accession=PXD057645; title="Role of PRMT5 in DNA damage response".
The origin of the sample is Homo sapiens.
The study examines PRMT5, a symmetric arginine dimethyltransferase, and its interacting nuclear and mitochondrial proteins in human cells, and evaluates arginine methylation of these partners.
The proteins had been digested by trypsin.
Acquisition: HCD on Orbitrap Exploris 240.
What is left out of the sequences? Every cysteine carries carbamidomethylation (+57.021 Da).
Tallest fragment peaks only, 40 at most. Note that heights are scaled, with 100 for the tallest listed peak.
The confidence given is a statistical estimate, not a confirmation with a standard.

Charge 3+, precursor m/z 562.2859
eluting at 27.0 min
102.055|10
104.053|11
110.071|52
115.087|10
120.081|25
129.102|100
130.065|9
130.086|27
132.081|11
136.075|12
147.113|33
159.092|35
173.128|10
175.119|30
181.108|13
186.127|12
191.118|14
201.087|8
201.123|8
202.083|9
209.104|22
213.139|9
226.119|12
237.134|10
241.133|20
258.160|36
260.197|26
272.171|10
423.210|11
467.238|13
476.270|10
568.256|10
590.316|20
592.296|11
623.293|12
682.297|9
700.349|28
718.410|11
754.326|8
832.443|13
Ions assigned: Imm-E (102.055) | Imm-M (104.053) | Imm-H (110.071) | y1-H2O (129.102) | y1-NH3 (130.086) | y1 (147.113) | Imm-W (159.092) | HA-CO internal (181.108) | AE internal (201.087) | NS internal (202.083) | HA internal (209.104) | VH internal (237.134) | a2 (258.160) | y2 (260.197) | b3 (423.210) | y12^3 (467.238) | y4 (476.270) | y5 (590.316) | b5 (623.293) | y12^2 (700.349) | y6 (718.410) | b6 (754.326) | y7 (832.443)
Best hit: WVHAEMVNKNSELK, 99%
Monoisotopic mass: 1683.8403 Da
Bonds covered: 10 of 13
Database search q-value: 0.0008
Protein: ATP-dependent DNA helicase Q1 (RECQL, P46063)
Location: 172-185
Protein's organism: Homo sapiens
Measured neutral mass: 1683.836 Da
Stretches of unproven order: W1-V2, A4-E5, S11-E12